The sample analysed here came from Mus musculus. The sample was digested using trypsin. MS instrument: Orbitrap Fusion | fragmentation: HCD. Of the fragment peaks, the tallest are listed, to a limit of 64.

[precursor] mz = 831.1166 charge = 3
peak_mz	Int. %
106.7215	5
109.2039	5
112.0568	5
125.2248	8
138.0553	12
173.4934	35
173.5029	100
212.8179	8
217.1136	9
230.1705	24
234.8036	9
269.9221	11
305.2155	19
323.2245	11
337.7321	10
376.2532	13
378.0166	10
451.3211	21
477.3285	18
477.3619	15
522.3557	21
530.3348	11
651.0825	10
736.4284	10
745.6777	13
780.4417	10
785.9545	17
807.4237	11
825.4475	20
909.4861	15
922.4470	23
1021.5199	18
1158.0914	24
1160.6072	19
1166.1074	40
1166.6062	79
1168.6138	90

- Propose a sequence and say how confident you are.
  (+304.21)-ATNSEDVK(+304.21)EEEEAK(+304.21) - confident, 99%

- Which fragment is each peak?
  whole tag (305.2155), b1+ (376.2532), y1+ (451.3211), y2+ (522.3557), y4+ (780.4417), b5+ (807.4237), parent-NH3+++ (825.4475), y5+ (909.4861), b6+ (922.4470), b7+ (1021.5199)

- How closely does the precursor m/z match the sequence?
  Using the theoretical m/z of 831.1163, one obtains an error of +0.3 ppm.

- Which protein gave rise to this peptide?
  1-phosphatidylinositol 4,5-bisphosphate phosphodiesterase beta-3 (Plcb3, P51432), residues 1016 to 1029.

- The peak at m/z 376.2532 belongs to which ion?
  m/z 376.2532, ion b1+, the first residue (A), charge 1+.